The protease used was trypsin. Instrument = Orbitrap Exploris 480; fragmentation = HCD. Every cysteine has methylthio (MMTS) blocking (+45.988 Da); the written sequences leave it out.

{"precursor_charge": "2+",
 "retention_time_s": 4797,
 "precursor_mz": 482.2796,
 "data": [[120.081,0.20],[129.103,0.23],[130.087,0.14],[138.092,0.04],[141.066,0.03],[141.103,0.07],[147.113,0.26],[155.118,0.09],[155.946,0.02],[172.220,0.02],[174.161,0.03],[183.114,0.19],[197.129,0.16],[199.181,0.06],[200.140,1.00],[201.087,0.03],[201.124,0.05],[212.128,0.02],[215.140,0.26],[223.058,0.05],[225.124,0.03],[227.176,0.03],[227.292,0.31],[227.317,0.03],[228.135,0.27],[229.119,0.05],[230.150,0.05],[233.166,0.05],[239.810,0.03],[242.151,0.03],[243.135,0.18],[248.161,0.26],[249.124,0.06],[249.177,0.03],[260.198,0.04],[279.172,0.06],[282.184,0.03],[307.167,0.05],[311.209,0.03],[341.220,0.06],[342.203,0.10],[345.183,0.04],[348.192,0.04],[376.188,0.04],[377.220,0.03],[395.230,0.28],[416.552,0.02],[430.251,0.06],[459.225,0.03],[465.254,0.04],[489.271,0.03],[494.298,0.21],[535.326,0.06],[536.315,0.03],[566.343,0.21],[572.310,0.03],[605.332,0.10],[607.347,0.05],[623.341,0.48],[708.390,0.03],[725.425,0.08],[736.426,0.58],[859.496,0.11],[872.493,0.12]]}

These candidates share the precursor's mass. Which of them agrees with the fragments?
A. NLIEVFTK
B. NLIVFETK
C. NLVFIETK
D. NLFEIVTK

NLIEVFTK, candidate A. Matching the b and y ions to the spectrum gives 8 for A, 6 for B, 4 for C and 4 for D.

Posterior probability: 0.99
Explained peaks: 147.113 y1+ +K | 248.161 y2+ +T | 395.230 y3+ +F | 494.298 y4+ +V | 623.341 y5+ +E | 736.426 y6+ +I | 228.135 b2+ +NL | 341.220 b3+ +I | 129.103 y1-H2O+ | 130.087 y1-NH3+ | 230.150 y2-H2O+ | 377.220 y3-H2O+ | 605.332 y5-H2O+ | 200.140 a2+ | 199.181 LI-CO internal | 201.124 EV-CO internal | 215.140 IE-CO internal | 225.124 IE-H2O internal | 227.176 LI internal | 229.119 EV internal | 243.135 IE internal | 249.124 FT internal | 342.203 IEV internal | 348.192 VFT internal | 376.188 EVF internal | 489.271 IEVF internal | 120.081 F immonium